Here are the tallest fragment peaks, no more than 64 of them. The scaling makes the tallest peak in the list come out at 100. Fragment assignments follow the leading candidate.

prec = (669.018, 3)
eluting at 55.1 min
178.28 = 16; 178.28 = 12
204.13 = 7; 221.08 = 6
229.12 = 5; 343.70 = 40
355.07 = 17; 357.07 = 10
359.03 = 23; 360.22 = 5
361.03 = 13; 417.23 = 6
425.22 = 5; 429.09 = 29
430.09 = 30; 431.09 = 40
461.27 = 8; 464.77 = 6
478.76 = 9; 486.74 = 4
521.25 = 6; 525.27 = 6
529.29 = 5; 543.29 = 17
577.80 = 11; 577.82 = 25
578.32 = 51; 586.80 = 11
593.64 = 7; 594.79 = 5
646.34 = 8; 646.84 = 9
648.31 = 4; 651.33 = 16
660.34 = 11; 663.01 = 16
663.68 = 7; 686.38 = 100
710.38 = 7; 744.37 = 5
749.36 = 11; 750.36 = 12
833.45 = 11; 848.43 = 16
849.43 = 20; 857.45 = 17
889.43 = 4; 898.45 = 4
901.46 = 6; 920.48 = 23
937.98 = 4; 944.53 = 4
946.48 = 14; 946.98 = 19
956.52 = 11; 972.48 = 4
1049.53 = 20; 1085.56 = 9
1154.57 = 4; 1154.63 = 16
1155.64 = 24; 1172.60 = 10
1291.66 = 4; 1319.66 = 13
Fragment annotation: 204.13 = y2 | 229.12 = int VE | 343.70 = y7(2+) | 360.22 = y4 | 417.23 = y8(2+) | 461.27 = y5 | 478.76 = b8(2+) | 525.27 = y10(2+) | 543.29 = b9(2+) | 577.80 = b10-H2O(2+) | 586.80 = b10(2+) | 651.33 = b11-H2O(2+) | 660.34 = b11(2+) | 663.01 = parent-H2O(3+) | 686.38 = y7 | 710.38 = b6 | 744.37 = int PDRVEF | 833.45 = y8 | 857.45 = b7 | 901.46 = b16(2+) | 920.48 = y9 | 946.48 = y17(2+) | 946.98 = y17(2+)+i | 956.52 = b8 | 1049.53 = y10 | 1085.56 = b9 | 1172.60 = b10 | 1291.66 = a11 | 1319.66 = b11
Best candidate: IPDRVEFVESFPQTGVGK - 99%
PTMs: none; Elemental formula: C91H141N23O28; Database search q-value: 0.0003; Measured neutral mass: 2004.032 Da

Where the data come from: The sample analysed here came from Bacillus subtilis subsp. subtilis str. 168. Conditions of this sample: strain: 168; material: cells, soluble proteome; treatment: in-cell crosslinking with DSSO; extract: crosslinked peptides enriched by cation exchange and size exclusion chromatography. The peptides result from digestion with trypsin. Instrument = Orbitrap Fusion Lumos.